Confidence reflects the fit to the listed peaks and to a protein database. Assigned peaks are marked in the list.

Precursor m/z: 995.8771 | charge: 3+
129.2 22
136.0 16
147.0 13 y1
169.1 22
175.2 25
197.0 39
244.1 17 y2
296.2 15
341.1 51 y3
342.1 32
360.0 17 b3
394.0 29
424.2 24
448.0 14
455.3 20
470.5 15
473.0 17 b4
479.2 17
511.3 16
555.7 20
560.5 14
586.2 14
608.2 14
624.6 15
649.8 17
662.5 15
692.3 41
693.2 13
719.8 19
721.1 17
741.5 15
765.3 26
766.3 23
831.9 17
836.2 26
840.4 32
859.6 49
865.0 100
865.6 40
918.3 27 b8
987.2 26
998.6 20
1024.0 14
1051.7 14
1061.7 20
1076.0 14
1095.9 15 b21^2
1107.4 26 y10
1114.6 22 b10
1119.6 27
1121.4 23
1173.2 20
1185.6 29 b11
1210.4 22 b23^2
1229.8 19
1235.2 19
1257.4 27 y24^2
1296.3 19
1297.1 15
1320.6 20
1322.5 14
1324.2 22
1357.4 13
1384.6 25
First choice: [+42.0106]-SETISEKTPVAPLSLGLISSHNDLLPPK
Confidence in the match: 99%
Elemental formula: C133H221N33O44
Calculated monoisotopic mass: 2984.6070 Da
Precursor error: +0.8 ppm
Explained intensity: 19%
Bond coverage: 11 of 27
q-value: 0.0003
Observed mass: 2984.609 Da
Residues the ladder does not order: S1-T3, S5-T8, P9-V10, P12-I18, S19-H21, N22-D23

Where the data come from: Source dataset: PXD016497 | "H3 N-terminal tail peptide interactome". In terms of species, the sample is from Xenopus laevis. Sample details: material: egg extract; extract: biotinylated H3.3 N-terminal tail peptide pull-down, streptavidin beads. Protein cleavage by trypsin. The fragmentation method was HCD, and the measurements were made on Orbitrap Fusion. Fragments were measured at unit resolution, so match them within 0.5 m/z.